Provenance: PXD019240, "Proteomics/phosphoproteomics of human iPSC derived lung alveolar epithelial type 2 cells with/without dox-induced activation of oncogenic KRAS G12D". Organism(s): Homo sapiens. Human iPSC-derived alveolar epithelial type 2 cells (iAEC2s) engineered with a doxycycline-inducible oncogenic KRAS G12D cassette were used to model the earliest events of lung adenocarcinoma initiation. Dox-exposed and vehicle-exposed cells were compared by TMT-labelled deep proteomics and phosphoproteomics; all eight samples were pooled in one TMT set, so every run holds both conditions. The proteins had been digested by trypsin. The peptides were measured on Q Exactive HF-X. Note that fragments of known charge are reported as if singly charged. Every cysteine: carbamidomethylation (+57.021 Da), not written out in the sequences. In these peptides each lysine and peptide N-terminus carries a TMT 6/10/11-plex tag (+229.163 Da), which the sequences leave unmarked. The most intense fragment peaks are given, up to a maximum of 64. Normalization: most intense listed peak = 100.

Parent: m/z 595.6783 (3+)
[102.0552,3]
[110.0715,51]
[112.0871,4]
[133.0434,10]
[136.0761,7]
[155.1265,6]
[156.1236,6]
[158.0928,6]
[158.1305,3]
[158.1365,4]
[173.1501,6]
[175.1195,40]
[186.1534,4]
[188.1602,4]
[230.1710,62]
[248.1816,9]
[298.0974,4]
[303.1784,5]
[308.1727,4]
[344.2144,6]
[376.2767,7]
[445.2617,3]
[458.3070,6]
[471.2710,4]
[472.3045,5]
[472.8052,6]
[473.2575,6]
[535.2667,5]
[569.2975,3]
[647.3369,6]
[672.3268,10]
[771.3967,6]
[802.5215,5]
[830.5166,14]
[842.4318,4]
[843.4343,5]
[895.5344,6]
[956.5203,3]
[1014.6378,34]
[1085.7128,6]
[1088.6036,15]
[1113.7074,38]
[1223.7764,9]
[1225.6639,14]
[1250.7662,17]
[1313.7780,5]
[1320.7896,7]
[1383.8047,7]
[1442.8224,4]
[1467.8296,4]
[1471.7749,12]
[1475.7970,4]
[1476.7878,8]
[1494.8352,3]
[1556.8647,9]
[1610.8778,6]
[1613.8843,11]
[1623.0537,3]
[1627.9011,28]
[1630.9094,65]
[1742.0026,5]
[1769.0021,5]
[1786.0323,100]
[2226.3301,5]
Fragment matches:
102.0552: imm. E
110.0715: imm. H
112.0871: imm. R-NH3
133.0434: imm. C(cam)
158.0928: y1-NH3+
175.1195: y1+
230.1710: tag ion
308.1727: internal AVH
344.2144: b1+
445.2617: a2+
472.3045: b4++
472.8052: b4++ 13C
473.2575: b2+
535.2667: y4+
672.3268: y5+
771.3967: y6+
802.5215: a3+
830.5166: b3+
842.4318: y7+
1014.6378: b5+
1085.7128: a6+
1113.7074: b6+
1250.7662: b7+
Top hit: NEKIAVHCTVR
Probability correct: 0.99
Elemental formula: C71[13C]8H135N21[15N]2O21S | Error: -0.1 ppm | Share of listed intensity explained: 45% | Bonds covered: 8 of 10 | From protein: Large ribosomal subunit protein uL5 (RPL11, P62913)